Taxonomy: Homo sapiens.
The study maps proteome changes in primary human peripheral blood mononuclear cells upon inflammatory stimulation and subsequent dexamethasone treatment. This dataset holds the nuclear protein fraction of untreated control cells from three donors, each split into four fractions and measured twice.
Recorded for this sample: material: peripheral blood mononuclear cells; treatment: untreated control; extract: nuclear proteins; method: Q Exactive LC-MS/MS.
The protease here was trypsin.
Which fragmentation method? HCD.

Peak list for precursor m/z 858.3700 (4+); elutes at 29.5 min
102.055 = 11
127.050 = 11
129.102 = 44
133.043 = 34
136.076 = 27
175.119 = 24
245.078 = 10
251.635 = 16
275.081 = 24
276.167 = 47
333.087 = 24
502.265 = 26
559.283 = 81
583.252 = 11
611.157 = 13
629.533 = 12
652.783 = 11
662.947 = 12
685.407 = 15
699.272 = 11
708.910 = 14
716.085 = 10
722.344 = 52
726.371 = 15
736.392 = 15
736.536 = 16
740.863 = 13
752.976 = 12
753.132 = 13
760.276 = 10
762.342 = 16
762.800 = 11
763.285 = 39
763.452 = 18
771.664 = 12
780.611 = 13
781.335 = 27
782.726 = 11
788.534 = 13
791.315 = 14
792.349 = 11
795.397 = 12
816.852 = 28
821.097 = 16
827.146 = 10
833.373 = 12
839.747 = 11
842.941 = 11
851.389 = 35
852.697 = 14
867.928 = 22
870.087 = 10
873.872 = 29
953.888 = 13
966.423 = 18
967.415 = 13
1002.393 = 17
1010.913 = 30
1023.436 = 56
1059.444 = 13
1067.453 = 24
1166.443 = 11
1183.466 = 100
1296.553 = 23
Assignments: y1 175.119, y2 276.167, y4 502.265, y4++ 251.635, y5 559.283, y6 722.344, y7 851.389, y8 966.423, y9 1023.436, y10 1183.466, y11 1296.553, y13++ 762.342, b2++ 129.102, b14++ 781.335, b15++ 816.852, b16++ 873.872, b17++ 953.888, b18++ 1010.913, b19++ 1067.453, y7-H2O 833.373, y10-NH3 1166.443, b18-NH3++ 1002.393, internal-ED 245.078, internal-NC[Carbamidomethyl] 275.081, internal-C[Carbamidomethyl]GD 333.087, imm. E 102.055, imm. C(cam) 133.043, imm. Y 136.076
Likeliest peptide: KKKDKDDDGGEDDDANC[Carbamidomethyl]NLIC[Carbamidomethyl]GDEYGPETR with an M+1 precursor
Reliability: 0.90
Mods: carbamidomethylation on C17 and carbamidomethylation on C21; Elemental formula: C136H213N41O59S2; Calculated monoisotopic mass: 3428.4369 Da; Matched intensity: 64%; Source protein: ATP-dependent RNA helicase A (DHX9, Q08211); Protein positions: 592-621; Taxon: Homo sapiens; Measured neutral mass: 3429.451 Da (M+1 peak)